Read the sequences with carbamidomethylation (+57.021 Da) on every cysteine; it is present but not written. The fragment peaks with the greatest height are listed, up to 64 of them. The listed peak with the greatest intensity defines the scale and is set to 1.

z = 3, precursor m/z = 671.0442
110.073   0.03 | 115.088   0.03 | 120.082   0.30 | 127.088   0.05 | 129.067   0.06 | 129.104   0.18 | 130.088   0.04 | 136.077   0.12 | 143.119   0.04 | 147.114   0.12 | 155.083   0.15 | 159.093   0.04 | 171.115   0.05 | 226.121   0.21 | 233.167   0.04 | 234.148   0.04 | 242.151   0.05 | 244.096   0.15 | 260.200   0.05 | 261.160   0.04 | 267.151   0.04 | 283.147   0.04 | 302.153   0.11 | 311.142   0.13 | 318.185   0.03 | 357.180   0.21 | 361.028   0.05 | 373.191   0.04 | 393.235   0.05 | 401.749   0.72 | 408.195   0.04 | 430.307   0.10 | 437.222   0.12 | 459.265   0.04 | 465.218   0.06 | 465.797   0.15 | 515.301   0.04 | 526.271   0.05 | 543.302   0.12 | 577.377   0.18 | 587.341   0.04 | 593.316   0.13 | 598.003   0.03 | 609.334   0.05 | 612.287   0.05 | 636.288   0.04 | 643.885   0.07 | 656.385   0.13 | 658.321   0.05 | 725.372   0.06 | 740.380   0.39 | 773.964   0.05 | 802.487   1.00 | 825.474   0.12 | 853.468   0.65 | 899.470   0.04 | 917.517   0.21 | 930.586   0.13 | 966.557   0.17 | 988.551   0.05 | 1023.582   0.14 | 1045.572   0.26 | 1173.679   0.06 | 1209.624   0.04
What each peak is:
147.114 y1 +K
260.200 y2 +I
430.307 y4 +GL
577.377 y5 +F
802.487 y7 +PQ
401.749 y7++
917.517 y8 +D
459.265 y8++
988.551 y9 +A
1045.572 y10 +G
593.316 b5
740.380 b6 +F
853.468 b7 +I
966.557 b8 +L
1023.582 b9 +G
1209.624 b11 +AD
129.104 y1-H2O
130.088 y1-NH3
393.235 y7-NH3++
825.474 a7
127.088 int(GP-CO)
129.067 int(GA)
143.119 int(LG-CO)
155.083 int(GP)
171.115 int(LG)
226.121 int(PQ)
233.167 int(FI-CO)
242.151 int(LGA)
244.096 int(GAD)
261.160 int(FI)
283.147 int(FY-CO)
302.153 int(GPF)
311.142 int(FY)
318.185 int(FGL)
357.180 int(LGAD)
373.191 int(PQF)
408.195 int(PFY)
465.218 int(GPFY)
543.302 int(PQFGL)
656.385 int(PQFGLI)
120.082 immonium F
136.077 immonium Y
Interpretation: KGPFYFILGADPQFGLIK, probability 0.99
PTMs: none
Calculated monoisotopic mass: 2010.0979 Da
Precursor error: +6.4 ppm
Explained intensity: 84%
Protein: Serine/threonine-protein phosphatase CPPED1 (CPPED1, Q9BRF8)
Protein's organism: Homo sapiens
Order not fixed by the main ion series: K1-Y5, P12-Q13, G15-L16

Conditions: The sample comes from Homo sapiens. The technique used to fragment the peptides was HCD.